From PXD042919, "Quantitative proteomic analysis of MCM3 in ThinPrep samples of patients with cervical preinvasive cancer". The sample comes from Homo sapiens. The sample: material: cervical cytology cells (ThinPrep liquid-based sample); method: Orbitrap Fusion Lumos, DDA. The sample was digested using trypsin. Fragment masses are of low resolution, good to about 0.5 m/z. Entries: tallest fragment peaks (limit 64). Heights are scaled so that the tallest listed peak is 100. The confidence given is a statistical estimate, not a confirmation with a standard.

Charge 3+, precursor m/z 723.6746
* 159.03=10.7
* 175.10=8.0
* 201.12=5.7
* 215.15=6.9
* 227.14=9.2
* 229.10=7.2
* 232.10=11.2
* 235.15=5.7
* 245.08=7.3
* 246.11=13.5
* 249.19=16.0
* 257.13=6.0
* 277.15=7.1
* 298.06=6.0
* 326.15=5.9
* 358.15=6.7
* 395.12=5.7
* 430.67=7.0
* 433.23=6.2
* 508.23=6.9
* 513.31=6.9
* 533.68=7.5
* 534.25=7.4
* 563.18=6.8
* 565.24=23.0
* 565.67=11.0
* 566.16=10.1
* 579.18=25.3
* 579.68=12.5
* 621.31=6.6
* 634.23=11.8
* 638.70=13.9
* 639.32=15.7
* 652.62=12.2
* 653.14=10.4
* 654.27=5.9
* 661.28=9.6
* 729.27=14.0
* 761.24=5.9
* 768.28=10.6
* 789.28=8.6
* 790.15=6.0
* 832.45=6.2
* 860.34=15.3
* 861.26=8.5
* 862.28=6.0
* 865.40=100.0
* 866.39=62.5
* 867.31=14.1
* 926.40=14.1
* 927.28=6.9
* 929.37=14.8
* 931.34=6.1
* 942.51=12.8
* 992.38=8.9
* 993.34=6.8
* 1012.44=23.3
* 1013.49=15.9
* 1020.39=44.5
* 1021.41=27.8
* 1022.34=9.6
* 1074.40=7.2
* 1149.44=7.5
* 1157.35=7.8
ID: RFGNADGAAC(+57.02)HFPFIFEGR (confidence 0.99)
Modifications: carbamidomethylation on C10
Precursor mass error: +0.4 ppm
Bond coverage: 12 of 18
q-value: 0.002
Source protein: Matrix metalloproteinase-9 (MMP9, P14780)
Location: 221-239
Taxon: Homo sapiens
Observed mass: 2168.002 Da
Cleavage: one end was not made by the enzyme
Residues whose order the peaks leave open: R1-N4, A5-D6, G7-A8, F16-E17
Peak identities: y1 at 175.10, y2-NH3 at 215.15, y2 at 232.10, b8(2+) at 395.12, b9(2+) at 430.67, y7(2+) at 433.23, y4 at 508.23, y15(3+) at 565.67, b11(2+) at 579.18, y5 at 621.31, b12(2+) at 652.62, b6 at 661.28, y6 at 768.28, b8 at 789.28, b9 at 860.34, b9 13C at 861.26, y7 at 865.40, y7 13C at 866.39, y8 at 1012.44, y8 13C at 1013.49, b10 at 1020.39, b10 13C at 1021.41, y9 at 1149.44, b11 at 1157.35